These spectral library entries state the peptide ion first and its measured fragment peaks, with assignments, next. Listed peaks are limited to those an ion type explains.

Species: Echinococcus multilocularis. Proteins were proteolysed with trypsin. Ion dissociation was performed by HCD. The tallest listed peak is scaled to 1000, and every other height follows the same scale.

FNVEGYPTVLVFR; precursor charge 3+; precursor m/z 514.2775
120.081; 1000 = immonium F
136.076; 493 = immonium Y
158.092; 73 = y_1-NH3
171.113; 147 = int(PT-CO)
175.119; 327 = y_1
181.097; 116 = int(PT-H2O)
185.165; 120 = int(VL-CO)
186.124; 102 = int(NV-CO)
199.108; 70 = int(PT)
201.123; 102 = int(TV)
213.159; 87 = int(VL)
214.119; 49 = int(NV)
229.118; 93 = int(VE)
245.093; 107 = b_2-NH3
262.119; 325 = b_2
286.139; 102 = int(VEG)
305.161; 158 = y_2-NH3
322.187; 178 = y_2
350.135; 76 = int(EGY)
421.257; 314 = y_3
534.340; 562 = y_4
633.407; 272 = y_5
710.312; 63 = b_6
734.455; 200 = y_6
813.499; 259 = y_7-H2O
831.508; 151 = y_7
1033.582; 57 = y_9-H2O
Certainty: almost certain, 99%